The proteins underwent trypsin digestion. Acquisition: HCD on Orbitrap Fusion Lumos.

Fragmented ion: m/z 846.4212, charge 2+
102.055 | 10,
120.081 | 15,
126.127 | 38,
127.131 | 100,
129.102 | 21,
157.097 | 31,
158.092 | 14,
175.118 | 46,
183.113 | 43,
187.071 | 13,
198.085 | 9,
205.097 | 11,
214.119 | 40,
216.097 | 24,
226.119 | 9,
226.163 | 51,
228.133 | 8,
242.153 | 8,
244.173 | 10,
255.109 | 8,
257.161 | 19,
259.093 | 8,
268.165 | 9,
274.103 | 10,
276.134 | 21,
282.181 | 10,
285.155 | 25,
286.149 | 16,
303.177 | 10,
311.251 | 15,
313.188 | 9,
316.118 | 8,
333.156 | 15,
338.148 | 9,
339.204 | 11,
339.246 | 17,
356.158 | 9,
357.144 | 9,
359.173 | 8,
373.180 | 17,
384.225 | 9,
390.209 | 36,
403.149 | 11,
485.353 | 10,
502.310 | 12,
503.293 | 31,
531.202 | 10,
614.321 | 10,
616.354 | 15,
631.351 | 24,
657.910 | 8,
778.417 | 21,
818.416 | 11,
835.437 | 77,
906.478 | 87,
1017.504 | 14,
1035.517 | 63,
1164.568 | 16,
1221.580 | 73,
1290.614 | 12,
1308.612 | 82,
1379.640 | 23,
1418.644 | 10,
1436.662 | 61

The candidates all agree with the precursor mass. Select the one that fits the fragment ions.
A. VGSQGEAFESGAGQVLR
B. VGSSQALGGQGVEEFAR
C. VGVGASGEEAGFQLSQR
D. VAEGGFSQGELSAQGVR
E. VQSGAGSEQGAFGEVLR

The answer is C.

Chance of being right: 0.99
Annotated peaks: y(1) = 175.118 | y(2) = 303.177 | y(3) = 390.209 | y(4) = 503.293 | y(5) = 631.351 | y(6) = 778.417 | y(7) = 835.437 | y(8) = 906.478 | y(9) = 1035.517 | y(10) = 1164.568 | y(11) = 1221.580 | y(12) = 1308.612 | y(13) = 1379.640 | y(14) = 1436.662 | b(2) = 157.097 | b(4) = 313.188 | b(5) = 384.225 | y(1)-NH3 = 158.092 | y(2)-NH3 = 286.149 | y(3)-NH3 = 373.180 | y(5)-NH3 = 614.321 | y(7)-NH3 = 818.416 | y(9)-H2O = 1017.504 | y(12)-H2O = 1290.614 | y(14)-H2O = 1418.644 | a(2) = 129.102 | int GE = 187.071 | int SQ-H2O = 198.085 | int GF = 205.097 | int GVG = 214.119 | int SQ = 216.097 | int VGA = 228.133 | int EE = 259.093 | int SGE = 274.103 | int FQ = 276.134 | int GVGA = 285.155 | int GFQ = 333.156 | E immonium = 102.055 | F immonium = 120.081